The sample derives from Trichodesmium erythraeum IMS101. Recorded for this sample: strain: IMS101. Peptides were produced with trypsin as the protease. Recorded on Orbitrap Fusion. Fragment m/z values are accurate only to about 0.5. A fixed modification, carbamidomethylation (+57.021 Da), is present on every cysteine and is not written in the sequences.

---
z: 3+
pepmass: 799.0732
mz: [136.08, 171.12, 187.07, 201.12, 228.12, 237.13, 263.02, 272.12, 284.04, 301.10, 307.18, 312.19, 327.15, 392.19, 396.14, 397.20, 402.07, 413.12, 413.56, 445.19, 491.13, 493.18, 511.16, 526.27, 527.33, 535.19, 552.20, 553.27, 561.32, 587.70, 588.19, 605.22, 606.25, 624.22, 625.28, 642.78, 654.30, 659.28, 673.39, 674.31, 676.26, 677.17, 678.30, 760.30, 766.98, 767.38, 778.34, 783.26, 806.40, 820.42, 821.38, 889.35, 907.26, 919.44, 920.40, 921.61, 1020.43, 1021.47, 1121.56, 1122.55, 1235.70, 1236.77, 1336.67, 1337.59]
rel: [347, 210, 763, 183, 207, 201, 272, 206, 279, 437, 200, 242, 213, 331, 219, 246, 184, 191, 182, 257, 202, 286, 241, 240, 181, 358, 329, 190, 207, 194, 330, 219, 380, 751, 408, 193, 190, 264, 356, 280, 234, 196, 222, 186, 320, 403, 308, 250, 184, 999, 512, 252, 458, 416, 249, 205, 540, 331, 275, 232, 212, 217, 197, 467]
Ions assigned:
228.12: b2
312.19: y2
396.14: b4-H2O or y3-NH3
397.20: b4-NH3
413.12: y3
511.16: b5-NH3
526.27: y4
561.32: y9++
624.22: b6-NH3
625.28: b6-NH3 isotope
673.39: y5
778.34: y13++
820.42: y6
821.38: y6 isotope
919.44: y7
920.40: y7 isotope
1020.43: y8
1021.47: y8 isotope
1121.56: y9
1122.55: y9 isotope
1235.70: y10
1336.67: y11
Suggested sequence: QVGENLAEAFTNTTVFFITHR
Confidence: 0.99
PTMs: none
Mass error: +0.4 ppm
Matched intensity: 40%
Bond coverage: 12 of 20
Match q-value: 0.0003
Organism: Trichodesmium erythraeum
Precursor neutral mass: 2394.198 Da
Stretches of unproven order: Q1-V2, G3-E8, A9-F10, H20-R21